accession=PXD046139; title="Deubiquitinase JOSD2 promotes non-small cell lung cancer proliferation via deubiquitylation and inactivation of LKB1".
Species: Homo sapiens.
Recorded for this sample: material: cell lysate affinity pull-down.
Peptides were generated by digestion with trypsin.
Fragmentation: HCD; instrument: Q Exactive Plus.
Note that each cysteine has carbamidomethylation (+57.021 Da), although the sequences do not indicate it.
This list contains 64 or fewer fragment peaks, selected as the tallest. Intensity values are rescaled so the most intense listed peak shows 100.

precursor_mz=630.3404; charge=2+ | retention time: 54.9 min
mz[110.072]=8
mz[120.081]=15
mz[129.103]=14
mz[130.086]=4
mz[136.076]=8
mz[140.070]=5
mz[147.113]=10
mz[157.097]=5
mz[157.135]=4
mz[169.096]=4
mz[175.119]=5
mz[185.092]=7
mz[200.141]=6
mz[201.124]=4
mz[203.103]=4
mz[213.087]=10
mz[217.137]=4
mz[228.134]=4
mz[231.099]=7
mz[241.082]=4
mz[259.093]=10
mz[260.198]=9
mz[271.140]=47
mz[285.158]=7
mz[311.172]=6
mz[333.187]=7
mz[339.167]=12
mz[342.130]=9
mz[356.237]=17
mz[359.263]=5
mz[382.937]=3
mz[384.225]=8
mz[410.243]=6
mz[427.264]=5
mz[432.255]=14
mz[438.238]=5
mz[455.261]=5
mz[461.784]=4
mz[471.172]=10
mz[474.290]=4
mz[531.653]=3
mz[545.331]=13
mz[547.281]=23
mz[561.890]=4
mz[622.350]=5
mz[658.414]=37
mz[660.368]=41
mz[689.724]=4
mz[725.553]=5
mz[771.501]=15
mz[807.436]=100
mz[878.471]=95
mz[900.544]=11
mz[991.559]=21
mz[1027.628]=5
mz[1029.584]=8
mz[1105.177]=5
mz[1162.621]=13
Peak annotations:
| m/z | ion |
|---|---|
| 658.414 | y(6)+ |
| 771.501 | y(7)+ |
| 129.103 | y(1)-H2O+ |
| 545.331 | y(5)+ |
| 900.544 | y(8)+ |
| 213.087 | b(2)-H2O+ |
| 147.113 | y(1)+ |
| 471.172 | b(4)-H2O+ |
| 260.198 | y(2)+ |
| 342.130 | b(3)-H2O+ |
| 1029.584 | y(9)+ |
| 231.099 | b(2)+ |
| 359.263 | y(3)+ |
| 130.086 | y(1)-NH3+ |
| 474.290 | y(4)+ |
| 203.103 | a(2)+ |
Call: ETEEILADVLK [99%]
Intensity explained: 23%
Protein's organism: Homo sapiens
Precursor neutral mass: 1258.666 Da
Order taken from the database: E1-T2